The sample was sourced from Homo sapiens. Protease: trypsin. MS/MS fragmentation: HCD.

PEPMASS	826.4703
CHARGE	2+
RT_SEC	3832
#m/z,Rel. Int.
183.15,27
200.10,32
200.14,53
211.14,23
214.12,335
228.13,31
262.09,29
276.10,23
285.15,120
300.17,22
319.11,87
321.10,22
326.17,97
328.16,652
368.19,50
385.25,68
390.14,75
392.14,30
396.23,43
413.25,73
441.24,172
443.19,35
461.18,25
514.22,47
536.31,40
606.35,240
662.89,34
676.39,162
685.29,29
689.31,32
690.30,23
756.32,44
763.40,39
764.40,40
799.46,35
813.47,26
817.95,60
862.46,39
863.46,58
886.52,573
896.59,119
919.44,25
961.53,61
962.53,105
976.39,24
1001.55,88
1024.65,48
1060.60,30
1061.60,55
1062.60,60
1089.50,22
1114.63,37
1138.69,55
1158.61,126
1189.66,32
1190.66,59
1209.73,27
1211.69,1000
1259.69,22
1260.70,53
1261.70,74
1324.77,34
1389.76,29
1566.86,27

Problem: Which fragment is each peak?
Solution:
y(3) 385.25
y(6) 676.39
y(8) 886.52
y(9) 1001.55
y(10) 1114.63
y(11) 1211.69
y(11) 2+ 606.35
y(12) 1324.77
y(12) 2+ 662.89
b(2) 214.12
b(3) 328.16
b(4) 441.24
b(8) 863.46
a(3) 300.17
a(4) 413.25
parent-NH3 2+ 817.95
internal-IP-CO 183.15
internal-NI-CO 200.14
internal-IP 211.14
internal-NI 228.13
internal-PLD 326.17
internal-PLDPL 536.31

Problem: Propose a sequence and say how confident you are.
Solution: (carb)-AVNIPLDPLPGHPLR [99%]

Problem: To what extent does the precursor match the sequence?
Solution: Taking 826.4676 as the calculated m/z, the error equals +3.3 ppm.

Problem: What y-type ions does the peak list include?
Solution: y3, y6, y8, y9, y10, y11 and y12.

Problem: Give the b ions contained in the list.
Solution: b2, b3, b4 and b8.